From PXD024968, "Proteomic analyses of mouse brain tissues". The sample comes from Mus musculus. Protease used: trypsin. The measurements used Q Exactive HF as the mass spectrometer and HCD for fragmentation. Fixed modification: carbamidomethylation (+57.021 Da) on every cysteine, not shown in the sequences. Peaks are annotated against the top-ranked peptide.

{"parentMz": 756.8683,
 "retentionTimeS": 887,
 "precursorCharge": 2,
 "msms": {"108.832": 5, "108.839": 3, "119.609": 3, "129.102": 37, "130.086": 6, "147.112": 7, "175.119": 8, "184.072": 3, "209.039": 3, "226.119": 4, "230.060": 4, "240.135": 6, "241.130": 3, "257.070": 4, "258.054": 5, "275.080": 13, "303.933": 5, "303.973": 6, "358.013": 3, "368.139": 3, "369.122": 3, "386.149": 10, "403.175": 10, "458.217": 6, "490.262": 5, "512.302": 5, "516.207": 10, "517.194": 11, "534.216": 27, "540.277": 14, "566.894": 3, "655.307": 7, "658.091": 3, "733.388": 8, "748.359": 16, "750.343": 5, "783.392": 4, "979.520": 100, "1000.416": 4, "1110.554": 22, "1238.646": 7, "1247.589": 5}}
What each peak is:
  175.119 y1
  257.070 b2-H2O
  258.054 b2-NH3
  275.080 b2
  386.149 b3-NH3
  403.175 b3
  490.262 y8^2
  516.207 b4-H2O
  517.194 b4-NH3
  534.216 b4
  540.277 y4
  655.307 y5
  748.359 parent-NH3^2
  783.392 y6
  979.520 y8
  1110.554 y9
  1238.646 y10
Best candidate: CNKMPVKDTTYR, probability 0.99
Chemical formula: C63H105N19O20S2; Precursor mass error: -0.3 ppm; From protein: Titin (Ttn, A2ASS6); Location: 15721-15732